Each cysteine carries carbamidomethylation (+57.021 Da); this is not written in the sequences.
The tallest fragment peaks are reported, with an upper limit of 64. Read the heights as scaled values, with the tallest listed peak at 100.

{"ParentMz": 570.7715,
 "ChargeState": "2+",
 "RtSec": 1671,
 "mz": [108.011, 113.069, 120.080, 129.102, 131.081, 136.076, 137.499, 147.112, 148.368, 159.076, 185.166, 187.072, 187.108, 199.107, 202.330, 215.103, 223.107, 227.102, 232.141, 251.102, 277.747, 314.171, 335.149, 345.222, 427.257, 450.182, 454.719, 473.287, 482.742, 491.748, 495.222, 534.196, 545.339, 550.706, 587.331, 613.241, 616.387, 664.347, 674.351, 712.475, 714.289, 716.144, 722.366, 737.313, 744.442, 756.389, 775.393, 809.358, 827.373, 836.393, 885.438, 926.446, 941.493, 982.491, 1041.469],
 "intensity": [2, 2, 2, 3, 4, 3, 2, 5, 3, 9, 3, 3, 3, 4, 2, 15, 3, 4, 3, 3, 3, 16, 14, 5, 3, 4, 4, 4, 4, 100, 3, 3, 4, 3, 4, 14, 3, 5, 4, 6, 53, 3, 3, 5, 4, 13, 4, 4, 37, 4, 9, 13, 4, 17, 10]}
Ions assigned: 335.149 y2, 450.182 y3, 613.241 y4, 714.289 y5, 827.373 y6, 926.446 y7, 1041.469 y8, 215.103 b2, 314.171 b3, 427.257 b4, 809.358 y6-H2O, 454.719 y7-H2O²⁺, 187.108 a2, 136.076 imm(Y)
What it could be:
- VDVLTYDCR (prob. 0.99)
Mods: only the fixed ones | Calculated monoisotopic mass: 1139.5281 Da | Explained intensity: 42% | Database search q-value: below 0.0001 | Protein's organism: Ferrimicrobium acidiphilum

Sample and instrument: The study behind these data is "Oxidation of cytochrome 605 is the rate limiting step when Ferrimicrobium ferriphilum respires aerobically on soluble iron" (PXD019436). Taxon: Ferrimicrobium acidiphilum DSM 19497. Sample conditions: strain: DSM 19497; material: cells. Cleaved with trypsin. Instrument: Orbitrap Fusion (fragmentation by HCD).